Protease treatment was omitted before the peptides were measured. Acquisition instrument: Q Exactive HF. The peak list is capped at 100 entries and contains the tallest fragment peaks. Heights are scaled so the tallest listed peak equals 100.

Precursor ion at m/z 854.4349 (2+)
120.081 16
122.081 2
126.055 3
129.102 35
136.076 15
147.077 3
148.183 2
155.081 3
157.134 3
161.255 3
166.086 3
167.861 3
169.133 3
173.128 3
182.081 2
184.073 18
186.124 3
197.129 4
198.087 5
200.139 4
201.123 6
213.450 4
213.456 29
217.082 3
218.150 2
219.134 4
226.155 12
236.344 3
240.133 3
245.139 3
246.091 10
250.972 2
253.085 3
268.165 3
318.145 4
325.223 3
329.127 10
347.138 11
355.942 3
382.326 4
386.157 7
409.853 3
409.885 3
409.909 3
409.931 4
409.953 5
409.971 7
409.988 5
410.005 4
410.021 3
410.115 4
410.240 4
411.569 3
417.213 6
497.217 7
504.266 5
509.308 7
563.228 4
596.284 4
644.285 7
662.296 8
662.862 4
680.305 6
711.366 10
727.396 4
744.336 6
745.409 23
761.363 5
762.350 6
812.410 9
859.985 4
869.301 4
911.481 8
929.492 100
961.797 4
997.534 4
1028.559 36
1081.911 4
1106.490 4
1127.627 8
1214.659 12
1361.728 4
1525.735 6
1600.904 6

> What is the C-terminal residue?
Valine, V.

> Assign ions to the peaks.
929.492 [y9], 1028.559 [y10], 745.409 [y7], 120.081 [Imm-F], 1214.659 [y12], 226.155 [int(PK)], 347.138 [b3], 246.091 [b2], 329.127 [b3-H2O], 911.481 [y9-H2O], 1127.627 [y11], 662.296 [b6-H2O], 509.308 [int(PSPKV)], 680.305 [b6], 762.350 [b7-NH3], 201.123 [y2-H2O], 761.363 [b7-H2O], 1361.728 [y13], 410.240 [int(PSPK)], 197.129 [int(VP)], 219.134 [y2], 727.396 [y7-H2O], 563.228 [b5-H2O], 325.223 [int(PKV)], 217.082 [int(DT)], 169.133 [int(VP-CO)]

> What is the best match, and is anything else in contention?
MNTFSVVPSPKVSDTV
Chance of being right: 99%
Lower-ranked matches: nothing close